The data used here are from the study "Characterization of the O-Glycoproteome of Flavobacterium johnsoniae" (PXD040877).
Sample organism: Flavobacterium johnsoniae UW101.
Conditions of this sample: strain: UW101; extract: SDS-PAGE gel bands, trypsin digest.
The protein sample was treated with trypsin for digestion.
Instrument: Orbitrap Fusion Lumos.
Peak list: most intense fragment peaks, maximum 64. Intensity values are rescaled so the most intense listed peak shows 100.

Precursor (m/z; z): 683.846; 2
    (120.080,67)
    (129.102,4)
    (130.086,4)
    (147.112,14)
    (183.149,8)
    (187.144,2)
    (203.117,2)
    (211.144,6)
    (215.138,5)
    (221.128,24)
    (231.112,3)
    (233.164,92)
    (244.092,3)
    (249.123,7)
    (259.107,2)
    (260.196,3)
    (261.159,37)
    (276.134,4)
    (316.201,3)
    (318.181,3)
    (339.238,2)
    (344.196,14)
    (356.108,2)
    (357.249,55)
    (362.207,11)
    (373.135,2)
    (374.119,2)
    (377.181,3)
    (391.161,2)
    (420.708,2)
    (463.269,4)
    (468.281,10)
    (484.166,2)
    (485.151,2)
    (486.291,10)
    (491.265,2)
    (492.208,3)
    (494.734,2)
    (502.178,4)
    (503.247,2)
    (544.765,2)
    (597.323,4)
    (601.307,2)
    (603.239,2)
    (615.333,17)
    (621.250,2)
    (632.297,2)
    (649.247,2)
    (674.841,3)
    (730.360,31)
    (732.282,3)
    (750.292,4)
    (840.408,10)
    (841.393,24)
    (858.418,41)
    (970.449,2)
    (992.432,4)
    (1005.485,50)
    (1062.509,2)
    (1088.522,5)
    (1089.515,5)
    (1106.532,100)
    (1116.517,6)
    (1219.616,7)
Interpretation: FLTFQDEEPIK 0.99
Molecular formula: C64H95N13O20; Calculated mass: 1365.6816 Da; Cleavages seen: 10 of 10; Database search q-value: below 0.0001; From protein: Two component transcriptional regulator, winged helix family (Fjoh_3460, A5FEA3); Position in protein: 150-160; Taxon: Flavobacterium johnsoniae; Order taken from the database: none
Peaks accounted for:
| m/z | ion |
|---|---|
| 147.11 | y1 |
| 260.20 | y2 |
| 357.25 | y3 |
| 486.29 | y4 |
| 615.33 | y5 |
| 730.36 | y6 |
| 858.42 | y7 |
| 1005.49 | y8 |
| 503.25 | y8^2+ |
| 1106.53 | y9 |
| 1219.62 | y10 |
| 261.16 | b2 |
| 362.21 | b3 |
| 129.10 | y1-H2O |
| 130.09 | y1-NH3 |
| 339.24 | y3-H2O |
| 468.28 | y4-H2O |
| 597.32 | y5-H2O |
| 840.41 | y7-H2O |
| 841.39 | y7-NH3 |
| 420.71 | y7-H2O^2+ |
| 494.73 | y8-NH3^2+ |
| 1088.52 | y9-H2O |
| 1089.52 | y9-NH3 |
| 544.77 | y9-H2O^2+ |
| 601.31 | y10-H2O^2+ |
| 344.20 | b3-H2O |
| 491.27 | b4-H2O |
| 992.43 | b8-H2O |
| 233.16 | a2 |
| 674.84 | precursor-H2O^2+ |
| 183.15 | PI-CO internal |
| 187.14 | LT-CO internal |
| 211.14 | PI internal |
| 215.14 | LT internal |
| 221.13 | TF-CO internal |
| 231.11 | TF-H2O internal |
| 244.09 | QD internal |
| 249.12 | TF internal |
| 276.13 | FQ internal |
| 356.11 | DEE-H2O internal |
| 373.14 | QDE internal |
| 374.12 | DEE internal |
| 377.18 | TFQ internal |
| 391.16 | FQD internal |
| 492.21 | TFQD internal |
| 502.18 | QDEE internal |
| 120.08 | imm. F |